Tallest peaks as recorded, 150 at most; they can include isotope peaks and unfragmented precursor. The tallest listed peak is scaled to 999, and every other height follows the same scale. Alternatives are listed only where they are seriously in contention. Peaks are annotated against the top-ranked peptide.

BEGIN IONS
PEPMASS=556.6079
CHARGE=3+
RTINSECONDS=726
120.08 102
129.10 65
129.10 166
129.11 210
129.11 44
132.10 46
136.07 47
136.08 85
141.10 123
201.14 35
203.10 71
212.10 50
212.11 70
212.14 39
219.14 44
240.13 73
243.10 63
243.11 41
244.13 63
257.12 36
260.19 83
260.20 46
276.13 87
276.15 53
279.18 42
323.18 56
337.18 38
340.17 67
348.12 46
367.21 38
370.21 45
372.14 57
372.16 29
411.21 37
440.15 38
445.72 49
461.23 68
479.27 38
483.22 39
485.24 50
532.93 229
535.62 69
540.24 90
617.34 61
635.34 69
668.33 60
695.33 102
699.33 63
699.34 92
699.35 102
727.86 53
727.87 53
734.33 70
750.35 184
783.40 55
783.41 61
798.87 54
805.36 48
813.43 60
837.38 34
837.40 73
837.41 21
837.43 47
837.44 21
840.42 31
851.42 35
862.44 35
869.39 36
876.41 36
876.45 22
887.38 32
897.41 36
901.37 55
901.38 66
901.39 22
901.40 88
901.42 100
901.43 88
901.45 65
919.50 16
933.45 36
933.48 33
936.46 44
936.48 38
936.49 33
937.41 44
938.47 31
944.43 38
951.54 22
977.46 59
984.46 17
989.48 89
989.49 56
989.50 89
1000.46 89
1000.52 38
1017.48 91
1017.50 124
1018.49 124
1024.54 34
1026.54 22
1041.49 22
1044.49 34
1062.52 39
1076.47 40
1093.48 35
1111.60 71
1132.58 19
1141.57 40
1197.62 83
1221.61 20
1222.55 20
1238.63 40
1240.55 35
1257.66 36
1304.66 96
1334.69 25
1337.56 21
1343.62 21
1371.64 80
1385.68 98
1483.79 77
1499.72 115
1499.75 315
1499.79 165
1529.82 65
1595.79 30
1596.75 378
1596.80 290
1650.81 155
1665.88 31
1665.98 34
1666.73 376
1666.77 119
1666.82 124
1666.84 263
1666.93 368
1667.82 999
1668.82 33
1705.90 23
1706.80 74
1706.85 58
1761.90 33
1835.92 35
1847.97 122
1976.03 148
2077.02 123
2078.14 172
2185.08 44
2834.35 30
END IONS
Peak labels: 141.10 is a2; 260.19 is y2; 485.24 is b9 2+; 532.93 is y13 3+; 540.24 is b5; 635.34 is y5-CH4SO; 668.33 is b6; 699.34 is y5; 750.35 is y12 2+; 798.87 is y13 2+; 837.40 is b8-NH3; 901.40 is y7; 936.46 is y8-CH4SO; 1000.46 is y8; 1240.55 is y10-NH3; 1385.68 is y11; 1499.72 is y12; 1596.75 is y13
Hits:
- APNQEKVSDYEM(+15.99)KL [99%]
PTMs: oxidation on M12
Calculated monoisotopic mass: 1666.7872 Da
Mass error: +8.8 ppm
Intensity explained: 16%
Bond coverage: 8 of 13
Protein: Proliferating cell nuclear antigen (PCNA, P12004)
Residues: 105-118
Species: Homo sapiens
Precursor neutral mass: 1666.802 Da

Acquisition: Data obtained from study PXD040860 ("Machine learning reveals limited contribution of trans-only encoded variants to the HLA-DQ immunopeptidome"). Sampled organism(s): Homo sapiens. Sample conditions: run type: fraction series; strain: IHW09063; material: HLA-homozygous B lymphoblastoid cells; medium: RPMI with 15% fetal bovine serum and sodium pyruvate; extract: HLA-DQ-bound peptides (SPVL3 antibody affinity eluate); fraction: RP-HPLC fraction 20. Take into account that no protease digestion was applied to these peptides. Mass spectrometer: TripleTOF 5600.